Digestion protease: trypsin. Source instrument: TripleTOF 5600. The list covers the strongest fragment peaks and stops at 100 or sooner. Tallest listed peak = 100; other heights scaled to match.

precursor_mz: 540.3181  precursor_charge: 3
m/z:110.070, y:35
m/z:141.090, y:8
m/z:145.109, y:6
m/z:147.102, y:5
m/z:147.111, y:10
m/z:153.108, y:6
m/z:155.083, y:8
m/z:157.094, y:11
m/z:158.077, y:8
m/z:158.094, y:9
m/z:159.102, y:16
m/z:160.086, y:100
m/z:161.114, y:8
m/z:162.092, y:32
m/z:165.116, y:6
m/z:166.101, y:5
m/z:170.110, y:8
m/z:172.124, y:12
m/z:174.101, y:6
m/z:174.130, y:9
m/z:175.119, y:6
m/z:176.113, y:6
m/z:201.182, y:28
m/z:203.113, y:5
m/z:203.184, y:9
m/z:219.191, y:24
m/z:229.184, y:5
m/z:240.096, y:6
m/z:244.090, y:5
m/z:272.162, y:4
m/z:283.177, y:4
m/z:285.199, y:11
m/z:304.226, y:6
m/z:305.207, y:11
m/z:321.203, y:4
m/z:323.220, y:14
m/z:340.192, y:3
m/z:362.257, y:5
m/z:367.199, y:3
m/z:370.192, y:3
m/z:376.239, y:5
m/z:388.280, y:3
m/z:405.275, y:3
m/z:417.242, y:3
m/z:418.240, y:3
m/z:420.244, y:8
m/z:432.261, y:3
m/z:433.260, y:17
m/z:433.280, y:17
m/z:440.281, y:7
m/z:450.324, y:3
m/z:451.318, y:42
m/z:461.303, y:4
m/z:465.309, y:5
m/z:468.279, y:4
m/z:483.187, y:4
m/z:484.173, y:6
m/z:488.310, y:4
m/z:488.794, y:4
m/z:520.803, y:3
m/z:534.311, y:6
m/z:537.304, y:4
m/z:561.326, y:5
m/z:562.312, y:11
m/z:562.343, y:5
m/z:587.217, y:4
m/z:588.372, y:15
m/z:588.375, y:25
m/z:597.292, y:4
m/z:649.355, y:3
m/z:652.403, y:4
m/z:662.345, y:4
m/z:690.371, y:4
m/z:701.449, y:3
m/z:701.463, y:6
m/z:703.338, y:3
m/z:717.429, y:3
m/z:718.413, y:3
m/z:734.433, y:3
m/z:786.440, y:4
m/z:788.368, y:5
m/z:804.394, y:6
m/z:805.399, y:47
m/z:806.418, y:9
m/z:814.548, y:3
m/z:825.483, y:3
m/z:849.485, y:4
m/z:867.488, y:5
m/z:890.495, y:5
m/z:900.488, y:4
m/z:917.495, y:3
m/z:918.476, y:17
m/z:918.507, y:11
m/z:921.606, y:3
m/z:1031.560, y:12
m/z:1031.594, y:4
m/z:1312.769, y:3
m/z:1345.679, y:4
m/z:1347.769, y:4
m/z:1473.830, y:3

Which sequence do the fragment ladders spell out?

Precursor: m/z 540.3181; charge: 3+; neutral mass: 1617.932 Da.

Reading the y ions from the C-terminus, with water plus a proton (19.018) as the start:
y1 451.318: +432.300 = K(+304.21)
y2 588.375: +137.057 = H
y3 701.463: +113.088 = L/I
y4 814.548: +113.085 = L/I
From the last y ion to the intact peptide (MH+): 804.39 = an unresolved gap

The b-ion series, read from the N-terminus, with a start of 1.007 (one proton):
b2 562.312: +561.305 = a mass that would fit A + W, or C(+57.02) + P, or E + Q, after taking off the terminal +304.21
b3 690.371: +128.059 = Q
b4 805.399: +115.028 = D
b5 918.476: +113.077 = L/I
b6 1031.560: +113.084 = L/I
The whole peptide (MH+ - H2O) lies 569.37 above the last b ion, matching a mass that would fit H + K(+304.21)

Together the steps give <561.305>QDLLHK(itraq8), with each open stretch written as its mass. Each L may be isoleucine.

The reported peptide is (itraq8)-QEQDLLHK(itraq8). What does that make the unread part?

The gap of 561.305 is (itraq8)-QE, calculated 561.307.
Peptide mass: 1617.930 Da (calculated).

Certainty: 99%
Assignments: y(1)+ (451.32), y(2)+ (588.38), y(3)+ (701.46), y(4)+ (814.55), b(2)+ (562.31), b(3)+ (690.37), b(4)+ (805.40), b(5)+ (918.48), b(6)+ (1031.56), y(6)-NH3++ (520.80), b(4)-NH3+ (788.37), a(1)+ (405.28), precursor-H2O+++ (534.31), imm. H (110.07)